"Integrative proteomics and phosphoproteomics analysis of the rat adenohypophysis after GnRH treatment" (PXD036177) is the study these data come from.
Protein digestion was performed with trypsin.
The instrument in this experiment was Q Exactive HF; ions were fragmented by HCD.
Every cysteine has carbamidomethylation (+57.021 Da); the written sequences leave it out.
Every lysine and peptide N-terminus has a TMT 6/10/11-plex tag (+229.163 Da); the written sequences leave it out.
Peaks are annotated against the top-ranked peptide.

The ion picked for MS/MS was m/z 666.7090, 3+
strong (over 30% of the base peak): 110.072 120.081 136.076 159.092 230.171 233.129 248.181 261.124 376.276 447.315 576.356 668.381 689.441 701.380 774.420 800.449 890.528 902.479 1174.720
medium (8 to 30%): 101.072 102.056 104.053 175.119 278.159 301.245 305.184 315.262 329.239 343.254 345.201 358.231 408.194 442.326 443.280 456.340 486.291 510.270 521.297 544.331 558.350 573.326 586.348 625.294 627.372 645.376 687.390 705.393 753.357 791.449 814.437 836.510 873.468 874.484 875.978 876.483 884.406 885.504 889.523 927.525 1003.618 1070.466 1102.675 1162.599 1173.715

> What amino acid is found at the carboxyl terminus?
That is lysine (K).

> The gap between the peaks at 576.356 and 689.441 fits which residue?
Spacing 113.085 -> leucine or isoleucine (L/I), residue mass 113.084.

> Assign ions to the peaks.
- Q immonium, 101.07
- E immonium, 102.06
- F immonium, 120.08
- Y immonium, 136.08
- tag ion, 230.17
- y1, 376.28
- internal PYF, 408.19
- b2, 443.28
- y2, 447.32
- b3, 544.33
- y3-H2O, 558.35
- y3, 576.36
- b4-H2O, 627.37
- b4, 645.38
- y4, 689.44
- b5, 774.42
- y5, 836.51
- a6, 874.48
- b6, 902.48
- b8, 1162.60

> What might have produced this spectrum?
NVTTEQPYFIEAK
Assignment confidence: 90%
Other possibilities: n/a

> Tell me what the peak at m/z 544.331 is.
Peak m/z 544.331 -> b3: the first 3 residues (NVT), charge 1+.

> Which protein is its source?
Tetratricopeptide repeat domain 21B (Ttc21b, A0A8I6GBB8), residues 678 to 690; it is shared, with other genes numbering 1.

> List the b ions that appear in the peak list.
b2, b3, b4, b5, b6 and b8.